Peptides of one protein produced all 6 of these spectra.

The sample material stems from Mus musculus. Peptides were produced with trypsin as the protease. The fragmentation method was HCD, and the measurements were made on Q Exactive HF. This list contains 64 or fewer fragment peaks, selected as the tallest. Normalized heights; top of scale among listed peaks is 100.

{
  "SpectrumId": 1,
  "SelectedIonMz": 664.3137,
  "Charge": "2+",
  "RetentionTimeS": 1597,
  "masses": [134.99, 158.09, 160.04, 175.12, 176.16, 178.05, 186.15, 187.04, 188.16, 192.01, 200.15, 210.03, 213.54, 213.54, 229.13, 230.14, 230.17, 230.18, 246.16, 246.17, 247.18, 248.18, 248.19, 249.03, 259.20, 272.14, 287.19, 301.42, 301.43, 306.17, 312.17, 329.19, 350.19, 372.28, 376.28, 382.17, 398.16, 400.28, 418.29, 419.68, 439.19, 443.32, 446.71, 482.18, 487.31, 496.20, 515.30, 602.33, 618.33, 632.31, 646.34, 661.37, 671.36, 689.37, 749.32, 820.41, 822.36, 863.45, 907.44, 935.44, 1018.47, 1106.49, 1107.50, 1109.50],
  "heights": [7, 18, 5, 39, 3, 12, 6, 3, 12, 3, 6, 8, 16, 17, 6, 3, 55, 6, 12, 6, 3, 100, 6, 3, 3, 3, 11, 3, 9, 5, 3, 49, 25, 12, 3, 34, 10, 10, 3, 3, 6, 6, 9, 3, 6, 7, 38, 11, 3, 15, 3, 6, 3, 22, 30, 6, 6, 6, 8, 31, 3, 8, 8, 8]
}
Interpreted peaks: y_1 +R at 175.12; y_2 +A at 246.16; b_1 +[TMT6plex]-G at 287.19; b_2 +L at 400.28; b_3 +N[Deamidated] at 515.30; b_4 +S at 602.33; b_5 +S at 689.37; b_6 +M at 820.41; b_7 +D at 935.44; y_1-NH3 at 158.09; y_2-NH3 at 229.13; y_3-CH4SO at 329.19; y_7-CH4SO at 749.32; y_7-H2O++ at 398.16; b_5-H2O at 671.36; b_8-CH4SO at 1018.47; a_1 at 259.20; a_2 at 372.28; a_3 at 487.31; a_5 at 661.37; a_7 at 907.44; precursor-CH4SO++ at 632.31; intact tag at 230.17
Candidate: [TMT6plex]-GLN[Deamidated]SSMDM[Oxidation]AR - almost certain, 98%

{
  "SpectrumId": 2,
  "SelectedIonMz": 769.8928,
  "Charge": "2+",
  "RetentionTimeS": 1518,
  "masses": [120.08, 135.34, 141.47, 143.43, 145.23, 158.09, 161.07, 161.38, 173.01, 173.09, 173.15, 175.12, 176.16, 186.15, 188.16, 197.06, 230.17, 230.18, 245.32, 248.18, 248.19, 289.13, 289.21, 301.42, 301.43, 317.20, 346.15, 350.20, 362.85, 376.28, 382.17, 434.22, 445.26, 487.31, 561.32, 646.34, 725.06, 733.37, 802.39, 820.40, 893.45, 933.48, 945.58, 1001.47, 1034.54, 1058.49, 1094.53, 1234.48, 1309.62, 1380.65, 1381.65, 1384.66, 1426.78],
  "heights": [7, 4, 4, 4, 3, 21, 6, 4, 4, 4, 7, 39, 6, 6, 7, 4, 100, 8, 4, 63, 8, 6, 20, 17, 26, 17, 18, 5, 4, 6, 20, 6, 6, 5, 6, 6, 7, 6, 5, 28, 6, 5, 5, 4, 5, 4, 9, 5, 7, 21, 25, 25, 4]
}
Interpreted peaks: y_1 +R at 175.12; y_4 +AGM at 434.22; y_9 at 893.45; y_12 +GSG at 1094.53; b_1 +[TMT6plex]-S at 317.20; b_2 +Q at 445.26; b_5 +GSG at 646.34; b_6 +S at 733.37; b_7 +S at 820.40; b_8 +I at 933.48; b_9 +T at 1034.54; y_1-NH3 at 158.09; y_2-NH3 at 289.13; y_3-NH3 at 346.15; b_7-H2O at 802.39; a_1 at 289.21; intact tag at 230.17
Candidate: [TMT6plex]-SQGSGSSITAAGMR - almost certain, 99%

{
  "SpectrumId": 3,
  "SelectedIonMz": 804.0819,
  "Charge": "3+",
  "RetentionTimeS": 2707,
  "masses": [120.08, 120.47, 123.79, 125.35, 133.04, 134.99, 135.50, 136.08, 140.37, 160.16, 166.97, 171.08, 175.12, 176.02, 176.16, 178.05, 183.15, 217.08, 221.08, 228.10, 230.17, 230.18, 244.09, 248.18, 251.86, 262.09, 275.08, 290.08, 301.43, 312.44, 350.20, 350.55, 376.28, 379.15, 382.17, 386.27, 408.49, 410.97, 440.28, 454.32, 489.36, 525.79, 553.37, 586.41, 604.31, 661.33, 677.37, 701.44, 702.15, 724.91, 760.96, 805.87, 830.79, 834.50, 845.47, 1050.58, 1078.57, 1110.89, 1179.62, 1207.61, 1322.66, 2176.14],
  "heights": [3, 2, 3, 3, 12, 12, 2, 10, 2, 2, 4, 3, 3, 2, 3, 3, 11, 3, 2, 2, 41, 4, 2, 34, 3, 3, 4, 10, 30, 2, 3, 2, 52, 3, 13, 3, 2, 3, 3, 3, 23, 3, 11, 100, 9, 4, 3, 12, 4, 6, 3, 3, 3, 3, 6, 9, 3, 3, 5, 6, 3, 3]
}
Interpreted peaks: y_1 +K[TMT6plex] at 376.28; y_2 +I at 489.36; y_3 +P at 586.41; y_4 +D at 701.44; b_1 +[TMT6plex]-R at 386.27; b_7 at 1078.57; b_8 +E at 1207.61; b_8++ at 604.31; b_9++ +N at 661.33; b_11++ +C[Carbamidomethyl]E at 805.87; b_2-NH3 at 440.28; b_3-NH3 at 553.37; b_5-NH3 at 845.47; a_7 at 1050.58; a_8 at 1179.62; int(ES) at 217.08; int(EN) at 244.09; int(C[Carbamidomethyl]E-CO) at 262.09; int(NC[Carbamidomethyl]) at 275.08; int(C[Carbamidomethyl]E) at 290.08; immonium C(cam) at 133.04; immonium Y at 136.08; intact tag at 230.17
Candidate: [TMT6plex]-RALYESEENC[Carbamidomethyl]EVDPIK[TMT6plex] - almost certain, 99%

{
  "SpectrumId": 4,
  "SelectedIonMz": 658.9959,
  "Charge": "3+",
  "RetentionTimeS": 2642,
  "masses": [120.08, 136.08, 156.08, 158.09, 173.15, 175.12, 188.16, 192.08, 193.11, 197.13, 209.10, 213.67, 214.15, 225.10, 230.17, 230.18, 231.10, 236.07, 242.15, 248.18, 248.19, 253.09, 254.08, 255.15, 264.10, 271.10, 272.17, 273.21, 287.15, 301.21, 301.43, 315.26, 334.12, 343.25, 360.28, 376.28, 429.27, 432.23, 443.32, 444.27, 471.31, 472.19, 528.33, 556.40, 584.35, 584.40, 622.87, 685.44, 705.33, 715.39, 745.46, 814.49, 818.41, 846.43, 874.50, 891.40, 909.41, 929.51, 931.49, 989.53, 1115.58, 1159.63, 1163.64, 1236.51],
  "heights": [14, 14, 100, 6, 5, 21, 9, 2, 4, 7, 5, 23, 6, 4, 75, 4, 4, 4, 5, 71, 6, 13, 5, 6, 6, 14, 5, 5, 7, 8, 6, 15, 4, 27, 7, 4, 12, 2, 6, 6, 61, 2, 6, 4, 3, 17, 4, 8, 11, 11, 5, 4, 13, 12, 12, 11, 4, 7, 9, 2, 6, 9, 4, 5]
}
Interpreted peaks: y_1 +H at 156.08; y_2 +D at 271.10; b_1 +[TMT6plex]-L at 343.25; b_2 +Q at 471.31; b_3 +I at 584.40; b_4 +T at 685.44; b_5 +E at 814.49; b_6 +N[Deamidated] at 929.51; b_8 +GE at 1115.58; y_2-H2O at 253.09; a_1 at 315.26; a_2 at 443.32; a_3 at 556.40; immonium F at 120.08; intact tag at 230.17
Candidate: [TMT6plex]-LQITEN[Deamidated]GEFRNTADH - almost certain, 98%

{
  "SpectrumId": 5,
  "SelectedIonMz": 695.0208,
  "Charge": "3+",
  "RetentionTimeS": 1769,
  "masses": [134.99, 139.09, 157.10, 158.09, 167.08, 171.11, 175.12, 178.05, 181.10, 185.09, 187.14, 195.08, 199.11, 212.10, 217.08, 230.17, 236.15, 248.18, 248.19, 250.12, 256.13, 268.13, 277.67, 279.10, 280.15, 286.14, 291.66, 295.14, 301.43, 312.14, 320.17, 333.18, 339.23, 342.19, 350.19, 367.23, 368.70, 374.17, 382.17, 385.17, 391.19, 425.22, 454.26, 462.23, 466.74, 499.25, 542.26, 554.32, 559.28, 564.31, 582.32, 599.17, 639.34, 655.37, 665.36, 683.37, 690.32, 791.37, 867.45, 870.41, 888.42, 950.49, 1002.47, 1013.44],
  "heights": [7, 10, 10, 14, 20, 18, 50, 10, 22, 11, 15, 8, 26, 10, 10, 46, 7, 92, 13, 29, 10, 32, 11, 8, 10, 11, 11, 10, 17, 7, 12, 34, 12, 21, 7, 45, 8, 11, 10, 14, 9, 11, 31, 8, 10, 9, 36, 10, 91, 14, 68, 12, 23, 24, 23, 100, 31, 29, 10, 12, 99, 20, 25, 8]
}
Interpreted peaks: y_1 +R at 175.12; y_3 +SE at 391.19; y_4 +A at 462.23; y_5 +P at 559.28; y_5++ at 280.15; y_6 +M at 690.32; y_7 +T at 791.37; y_8 +P at 888.42; y_9 +N at 1002.47; b_1 +[TMT6plex]-H at 367.23; b_2 +S at 454.26; b_3 +Q at 582.32; b_3++ at 291.66; b_4 +T at 683.37; b_4++ at 342.19; b_6 +PS at 867.45; y_1-NH3 at 158.09; y_3-NH3 at 374.17; y_5-NH3 at 542.26; y_8-H2O at 870.41; b_3-H2O at 564.31; b_4-H2O at 665.36; b_4-H2O++ at 333.18; b_6-H2O++ at 425.22; b_7-H2O at 950.49; a_1 at 339.23; a_3 at 554.32; a_4 at 655.37; int(PS-CO) at 157.10; int(PS-H2O) at 167.08; int(TP-CO) at 171.11; int(TP-H2O) at 181.10; int(PS) at 185.09; int(TP) at 199.11; int(NP) at 212.10; int(SE) at 217.08; int(PAS) at 256.13; int(TPS-H2O) at 268.13; int(TPS) at 286.14; int(PASE) at 385.17; intact tag at 230.17
Candidate: [TMT6plex]-HSQTPSTLNPTMPASER - almost certain, 99%

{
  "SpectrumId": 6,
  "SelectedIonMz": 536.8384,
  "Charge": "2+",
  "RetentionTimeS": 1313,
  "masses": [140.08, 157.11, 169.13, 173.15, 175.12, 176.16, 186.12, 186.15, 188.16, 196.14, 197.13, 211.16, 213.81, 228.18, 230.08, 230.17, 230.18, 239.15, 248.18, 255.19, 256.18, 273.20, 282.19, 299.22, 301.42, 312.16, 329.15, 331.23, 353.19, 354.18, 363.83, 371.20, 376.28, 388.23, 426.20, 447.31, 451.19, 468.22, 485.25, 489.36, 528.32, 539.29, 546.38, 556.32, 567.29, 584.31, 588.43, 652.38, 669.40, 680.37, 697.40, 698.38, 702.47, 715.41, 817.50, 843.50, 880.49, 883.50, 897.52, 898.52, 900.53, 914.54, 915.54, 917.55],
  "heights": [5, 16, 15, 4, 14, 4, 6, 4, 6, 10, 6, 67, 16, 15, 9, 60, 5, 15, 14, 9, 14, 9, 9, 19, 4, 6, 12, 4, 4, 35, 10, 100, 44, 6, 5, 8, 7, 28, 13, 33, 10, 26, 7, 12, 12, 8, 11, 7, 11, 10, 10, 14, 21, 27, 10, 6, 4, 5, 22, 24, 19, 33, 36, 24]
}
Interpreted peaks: y_1 +K[TMT6plex] at 376.28; y_2 +L at 489.36; y_3 +V at 588.43; y_4 +N at 702.47; y_5 +D at 817.50; b_2 +RV at 256.18; b_3 +D at 371.20; b_4 +N at 485.25; b_5 +V at 584.31; b_6 +L at 697.40; b_2-NH3 at 239.15; b_3-H2O at 353.19; b_3-NH3 at 354.18; b_4-NH3 at 468.22; b_5-NH3 at 567.29; b_6-NH3 at 680.37; a_2 at 228.18; a_5 at 556.32; a_6 at 669.40; precursor-NH3++ at 528.32; int(VDN) at 329.15; intact tag at 230.17
Candidate: RVDNVLK[TMT6plex] - almost certain, 98%

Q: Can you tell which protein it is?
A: Ras/Rap GTPase-activating protein SynGAP (Syngap1, F6SEU4).

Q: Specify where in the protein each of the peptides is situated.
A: RVDNVLK (259-265), RALYESEENCEVDPIK (515-530), GLNSSMDMAR (776-785), SQGSGSSITAAGMR (892-905), HSQTPSTLNPTMPASER (1134-1150), LQITENGEFRNTADH (1326-1340).

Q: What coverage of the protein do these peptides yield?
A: Sequence coverage: 79/1340 residues, 6%.